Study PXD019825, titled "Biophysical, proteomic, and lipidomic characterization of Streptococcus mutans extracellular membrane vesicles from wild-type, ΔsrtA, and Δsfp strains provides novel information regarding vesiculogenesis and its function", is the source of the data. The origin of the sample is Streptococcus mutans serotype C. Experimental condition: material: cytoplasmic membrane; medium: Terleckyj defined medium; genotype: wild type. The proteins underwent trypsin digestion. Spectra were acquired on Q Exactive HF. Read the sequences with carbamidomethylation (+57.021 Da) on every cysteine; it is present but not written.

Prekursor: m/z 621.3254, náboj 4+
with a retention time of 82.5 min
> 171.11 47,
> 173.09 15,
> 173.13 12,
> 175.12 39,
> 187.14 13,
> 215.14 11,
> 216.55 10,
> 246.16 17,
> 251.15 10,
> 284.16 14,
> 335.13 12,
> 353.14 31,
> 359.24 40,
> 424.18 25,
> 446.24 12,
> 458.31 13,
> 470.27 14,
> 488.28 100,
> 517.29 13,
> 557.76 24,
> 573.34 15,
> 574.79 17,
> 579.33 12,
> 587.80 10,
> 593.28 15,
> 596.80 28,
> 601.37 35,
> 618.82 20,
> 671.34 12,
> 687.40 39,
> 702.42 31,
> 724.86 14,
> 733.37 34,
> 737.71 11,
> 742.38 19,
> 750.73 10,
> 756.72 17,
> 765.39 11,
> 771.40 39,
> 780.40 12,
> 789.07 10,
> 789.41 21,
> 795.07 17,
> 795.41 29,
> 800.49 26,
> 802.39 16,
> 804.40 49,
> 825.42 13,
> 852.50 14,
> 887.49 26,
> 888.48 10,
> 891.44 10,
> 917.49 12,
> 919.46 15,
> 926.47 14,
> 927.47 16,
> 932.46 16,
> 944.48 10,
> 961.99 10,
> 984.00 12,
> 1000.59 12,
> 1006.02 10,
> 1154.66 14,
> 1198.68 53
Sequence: VATSIYGTIKPDPTLGQTIEIAR and a calcium ion in place of two protons (+37.947 Da), position not fixed by the fragments (confidence 90%)
Organism: Streptococcus mutans
Ions assigned:
488.28 → y4+
1198.68 → y11+
171.11 → b2+
359.24 → y3+
175.12 → y1+
771.40 → y21+++
601.37 → y5+
702.42 → y6+
795.41 → y22+++ iso1
887.49 → y8+
246.16 → y2+
795.07 → y22+++
932.46 → b18-H2O++
173.09 → int. AT
470.27 → y4-H2O+
724.86 → y13++
187.14 → int. TI-CO
780.40 → y14-NH3++
1000.59 → y9+
737.71 → y20+++
215.14 → int. TI
888.48 → b9-H2O+
1006.02 → y18++